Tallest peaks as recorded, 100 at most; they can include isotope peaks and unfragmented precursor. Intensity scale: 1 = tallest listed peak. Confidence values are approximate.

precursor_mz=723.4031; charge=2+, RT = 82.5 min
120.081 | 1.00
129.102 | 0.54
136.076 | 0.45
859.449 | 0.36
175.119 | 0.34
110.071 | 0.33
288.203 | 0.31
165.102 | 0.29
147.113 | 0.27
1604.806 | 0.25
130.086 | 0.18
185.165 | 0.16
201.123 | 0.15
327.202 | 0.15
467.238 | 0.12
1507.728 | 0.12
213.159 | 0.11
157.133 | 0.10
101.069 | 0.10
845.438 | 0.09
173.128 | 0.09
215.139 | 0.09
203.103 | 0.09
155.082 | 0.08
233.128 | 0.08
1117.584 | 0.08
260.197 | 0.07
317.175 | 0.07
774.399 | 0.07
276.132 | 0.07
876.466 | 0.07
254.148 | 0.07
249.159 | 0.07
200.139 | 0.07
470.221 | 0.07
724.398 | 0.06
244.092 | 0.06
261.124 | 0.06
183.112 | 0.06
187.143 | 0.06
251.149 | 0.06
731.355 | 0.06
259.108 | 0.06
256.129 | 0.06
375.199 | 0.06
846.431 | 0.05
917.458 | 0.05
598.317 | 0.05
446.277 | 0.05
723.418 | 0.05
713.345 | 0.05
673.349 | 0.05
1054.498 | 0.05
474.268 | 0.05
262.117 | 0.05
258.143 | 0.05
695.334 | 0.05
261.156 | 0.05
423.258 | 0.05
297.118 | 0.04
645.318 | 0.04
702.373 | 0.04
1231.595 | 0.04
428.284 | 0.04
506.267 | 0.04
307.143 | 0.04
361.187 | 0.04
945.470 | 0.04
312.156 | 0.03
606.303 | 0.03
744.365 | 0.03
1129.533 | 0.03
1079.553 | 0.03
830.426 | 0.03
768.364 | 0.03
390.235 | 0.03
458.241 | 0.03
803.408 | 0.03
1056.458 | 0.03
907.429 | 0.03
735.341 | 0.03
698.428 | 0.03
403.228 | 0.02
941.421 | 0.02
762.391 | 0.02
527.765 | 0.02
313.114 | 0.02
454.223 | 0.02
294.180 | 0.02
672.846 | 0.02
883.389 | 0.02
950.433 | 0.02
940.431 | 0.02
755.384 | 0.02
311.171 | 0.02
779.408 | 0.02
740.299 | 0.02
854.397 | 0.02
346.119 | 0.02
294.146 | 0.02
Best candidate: IVNFIPGVTDKDK
Estimated probability: 99%
Next best: nothing close
Modified residues: none
Theoretical neutral mass: 1444.7926 Da
Error: -0.6 ppm
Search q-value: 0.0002
Species: Schistosoma mansoni
Observed mass: 1444.792 Da
Identified fragments:
m/z 120.081: imm F
m/z 129.102: y1-H2O
m/z 859.449: y8
m/z 147.113: y1
m/z 130.086: y1-NH3
m/z 185.165: a2
m/z 327.202: b3
m/z 213.159: b2
m/z 254.148: internal PGV
m/z 470.221: internal PGVTD
m/z 375.199: internal NFI
m/z 598.317: internal PGVTDK
m/z 446.277: a4
m/z 474.268: b4
m/z 258.143: internal GVT
m/z 361.187: internal VNF
m/z 606.303: y5
m/z 390.235: y3
m/z 762.391: y7

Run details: Sample: Schistosoma mansoni. Digestion was done with trypsin.